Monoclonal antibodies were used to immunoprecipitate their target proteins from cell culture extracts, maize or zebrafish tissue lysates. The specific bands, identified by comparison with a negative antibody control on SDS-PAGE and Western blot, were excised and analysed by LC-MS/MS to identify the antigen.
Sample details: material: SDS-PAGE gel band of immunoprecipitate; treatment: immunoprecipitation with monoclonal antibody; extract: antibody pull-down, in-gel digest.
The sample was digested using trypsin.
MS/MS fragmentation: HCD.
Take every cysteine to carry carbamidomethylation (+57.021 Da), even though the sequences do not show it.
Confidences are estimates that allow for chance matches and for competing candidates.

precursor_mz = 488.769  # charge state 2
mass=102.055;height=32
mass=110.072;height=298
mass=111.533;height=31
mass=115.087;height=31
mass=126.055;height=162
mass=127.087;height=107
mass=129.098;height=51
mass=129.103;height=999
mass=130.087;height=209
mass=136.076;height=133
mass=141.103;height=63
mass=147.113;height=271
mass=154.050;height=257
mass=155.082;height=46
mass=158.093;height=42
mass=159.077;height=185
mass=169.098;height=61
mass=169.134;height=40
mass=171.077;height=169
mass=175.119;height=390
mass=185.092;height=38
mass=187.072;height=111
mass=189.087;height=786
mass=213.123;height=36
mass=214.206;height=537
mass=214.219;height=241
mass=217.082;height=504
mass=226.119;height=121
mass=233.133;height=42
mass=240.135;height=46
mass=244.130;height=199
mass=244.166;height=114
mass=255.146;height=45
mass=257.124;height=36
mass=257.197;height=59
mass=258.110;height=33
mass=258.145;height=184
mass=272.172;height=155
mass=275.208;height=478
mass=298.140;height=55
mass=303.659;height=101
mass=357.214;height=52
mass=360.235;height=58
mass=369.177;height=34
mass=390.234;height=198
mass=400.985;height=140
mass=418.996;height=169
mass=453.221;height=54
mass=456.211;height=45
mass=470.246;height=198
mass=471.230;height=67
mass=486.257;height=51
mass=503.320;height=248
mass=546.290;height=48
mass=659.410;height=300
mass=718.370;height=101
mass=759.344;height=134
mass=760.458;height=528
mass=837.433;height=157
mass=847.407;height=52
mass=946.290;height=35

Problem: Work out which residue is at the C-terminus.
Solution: K, lysine.

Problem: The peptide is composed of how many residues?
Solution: A total of 9 residues.

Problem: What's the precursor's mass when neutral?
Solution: It comes to 975.523 Da, via (m/z − 1.00728) × 2.

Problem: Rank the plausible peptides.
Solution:
* SETGVLDKK - near certain, 99%

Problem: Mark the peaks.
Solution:
ion	m/z
Imm-E	102.055
y1-H2O	129.103
y1-NH3	130.087
y1	147.113
a2	189.087
b2	217.082
int(TGV-H2O)	240.135
y2-H2O	257.197
int(TGV)	258.145
y2	275.208
int(LDK)	357.214
y3	390.234
b5-H2O	456.211
y4	503.320
y6	659.410
y7	760.458

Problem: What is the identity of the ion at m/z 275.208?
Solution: For m/z 275.208, the assignment is y2: the last 2 residues (KK), charge 1+.